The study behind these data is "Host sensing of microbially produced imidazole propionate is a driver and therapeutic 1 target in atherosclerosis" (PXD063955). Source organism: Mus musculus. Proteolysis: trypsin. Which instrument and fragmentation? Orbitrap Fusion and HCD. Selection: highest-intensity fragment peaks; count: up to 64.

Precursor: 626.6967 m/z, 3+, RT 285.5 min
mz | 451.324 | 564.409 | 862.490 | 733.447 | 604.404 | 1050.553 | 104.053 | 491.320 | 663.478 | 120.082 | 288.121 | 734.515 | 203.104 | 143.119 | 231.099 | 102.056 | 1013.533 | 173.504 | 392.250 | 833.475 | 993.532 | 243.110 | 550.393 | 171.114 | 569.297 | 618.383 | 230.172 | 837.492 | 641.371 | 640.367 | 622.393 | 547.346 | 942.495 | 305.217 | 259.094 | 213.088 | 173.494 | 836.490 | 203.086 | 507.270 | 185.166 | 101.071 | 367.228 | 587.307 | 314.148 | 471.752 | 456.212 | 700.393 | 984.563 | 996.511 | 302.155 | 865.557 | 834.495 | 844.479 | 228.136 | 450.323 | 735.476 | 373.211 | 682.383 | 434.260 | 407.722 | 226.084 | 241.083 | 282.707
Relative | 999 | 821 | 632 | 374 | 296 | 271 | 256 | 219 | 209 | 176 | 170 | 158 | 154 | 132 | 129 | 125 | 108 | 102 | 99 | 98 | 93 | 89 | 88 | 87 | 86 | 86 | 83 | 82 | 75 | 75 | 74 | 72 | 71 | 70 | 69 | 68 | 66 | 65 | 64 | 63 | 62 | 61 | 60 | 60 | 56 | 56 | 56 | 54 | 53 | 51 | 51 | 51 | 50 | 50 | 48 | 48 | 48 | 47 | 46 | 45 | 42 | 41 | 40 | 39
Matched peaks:
Imm-Q: 101.071
Imm-E: 102.056
Imm-M: 104.053
internal GL-CO: 143.119
internal GL: 171.114
internal AM: 203.086
a2+: 203.104
b2-H2O+: 213.088
internal LN: 228.136
b2+: 231.099
internal NQ: 243.110
y2++: 282.707
b3+: 288.121
internal MAV: 302.155
tag ion: 305.217
internal NQA: 314.148
y1+: 451.324
y2+: 564.409
b6-H2O+: 569.297
b6+: 587.307
y3+: 663.478
b7-H2O+: 682.383
b7+: 700.393
y4+: 734.515
y5+: 865.557
b9+: 942.495
b10-NH3+: 996.511
b10+: 1013.533
Call: TEGLSVLNQAMAVIK[+304.2071]
Reliability: 99%
Close rivals: n/a
Modified residues: a TMTpro tag on K15; Calculated mass: 1877.0617 Da; Bond coverage: 10 of 14; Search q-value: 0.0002; Protein's organism: Mus musculus